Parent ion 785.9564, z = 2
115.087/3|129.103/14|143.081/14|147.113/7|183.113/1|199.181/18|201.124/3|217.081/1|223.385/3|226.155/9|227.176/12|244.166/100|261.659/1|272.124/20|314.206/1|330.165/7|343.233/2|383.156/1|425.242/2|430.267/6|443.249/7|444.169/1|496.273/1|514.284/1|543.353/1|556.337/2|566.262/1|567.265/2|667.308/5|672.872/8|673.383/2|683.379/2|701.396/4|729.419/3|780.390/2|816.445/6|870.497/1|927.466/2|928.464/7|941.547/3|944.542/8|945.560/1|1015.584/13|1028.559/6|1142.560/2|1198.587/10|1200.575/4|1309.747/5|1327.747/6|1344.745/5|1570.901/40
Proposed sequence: ILSELAKDASISVPK
P(correct): 99%
Formula: C70H123N17O23; Theoretical neutral mass: 1569.8978 Da; Precursor mass error: +0.3 ppm; Explained intensity: 77%; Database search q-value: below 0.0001; From protein: Putative transcriptional regulator, AsnC family (NVIE_024360, A0A060HT92)
Annotation:
  129.103 y1-H2O
  147.113 y1
  183.113 internal-LS-H2O
  199.181 a2
  201.124 internal-LS
  217.081 internal-SE
  226.155 y2-H2O
  227.176 b2
  244.166 y2
  314.206 b3
  330.165 internal-LSE
  343.233 y3
  425.242 b4-H2O
  430.267 y4
  443.249 b4
  543.353 y5
  556.337 b5
  672.872 y13++
  729.419 y14++
  816.445 y8
  870.497 b8
  941.547 b9
  944.542 y9
  1015.584 y10
  1028.559 b10
  1309.747 b13-H2O
  1327.747 b13
  1344.745 y13
  1570.901 p

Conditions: The sample analysed here came from Nitrososphaera viennensis EN76. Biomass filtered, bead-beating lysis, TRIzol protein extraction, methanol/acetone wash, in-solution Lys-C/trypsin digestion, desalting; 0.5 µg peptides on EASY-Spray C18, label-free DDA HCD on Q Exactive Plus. The sample: strain: EN76; material: cells; treatment: copper limitation (TETA chelator); time: 13 days; extract: TRIzol protein extract. The digestion used trypsin. Spectrometer: Q Exactive Plus. Fragment peaks have been charge-reduced to 1+ wherever their charge could be determined.